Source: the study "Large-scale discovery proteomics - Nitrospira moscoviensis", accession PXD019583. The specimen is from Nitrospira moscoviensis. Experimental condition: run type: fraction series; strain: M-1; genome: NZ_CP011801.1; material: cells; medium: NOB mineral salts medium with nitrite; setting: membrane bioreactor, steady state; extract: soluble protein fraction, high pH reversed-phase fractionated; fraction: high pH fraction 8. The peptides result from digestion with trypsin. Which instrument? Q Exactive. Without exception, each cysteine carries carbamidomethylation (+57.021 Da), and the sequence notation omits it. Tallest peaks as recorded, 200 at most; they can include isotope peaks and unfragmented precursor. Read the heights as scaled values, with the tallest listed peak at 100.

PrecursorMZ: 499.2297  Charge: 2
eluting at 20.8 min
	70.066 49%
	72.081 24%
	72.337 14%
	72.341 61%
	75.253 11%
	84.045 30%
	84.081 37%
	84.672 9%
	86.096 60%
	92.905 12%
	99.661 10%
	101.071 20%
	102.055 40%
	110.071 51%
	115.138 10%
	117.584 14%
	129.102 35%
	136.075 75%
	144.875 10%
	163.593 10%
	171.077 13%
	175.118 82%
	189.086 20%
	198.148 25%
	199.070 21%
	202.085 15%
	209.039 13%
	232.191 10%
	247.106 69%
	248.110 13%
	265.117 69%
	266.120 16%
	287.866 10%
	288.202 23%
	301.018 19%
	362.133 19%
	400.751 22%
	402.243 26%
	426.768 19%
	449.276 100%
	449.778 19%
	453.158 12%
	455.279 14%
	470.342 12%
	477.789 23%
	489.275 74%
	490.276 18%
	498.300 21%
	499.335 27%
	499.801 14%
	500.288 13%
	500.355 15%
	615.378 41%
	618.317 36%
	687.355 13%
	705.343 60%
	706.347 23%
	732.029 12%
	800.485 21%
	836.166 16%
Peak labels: y1 = 175.118 | y2 = 288.202 | y3 = 402.243 | y4 = 489.275 | y5 = 618.317 | y6 = 705.343 | b3-H2O = 362.133 | a1 = 102.055 | a2 = 265.117 | imm(E-H2O) = 84.045 | imm(L/I) = 86.096 | imm(Y) = 136.075 | a2 isotope = 266.120 | y4 isotope = 490.276 | y6 isotope = 706.347
Putative peptide: EYSESNLR, probability 99%
Mods: none | Chemical formula: C41H64N12O17 | Monoisotopic mass: 996.4512 Da | Error: -6.4 ppm | Cleavages seen: 6 of 7 | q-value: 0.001 | Taxon: Nitrospira moscoviensis | Neutral mass: 996.445 Da | Residues whose order the peaks leave open: E1-Y2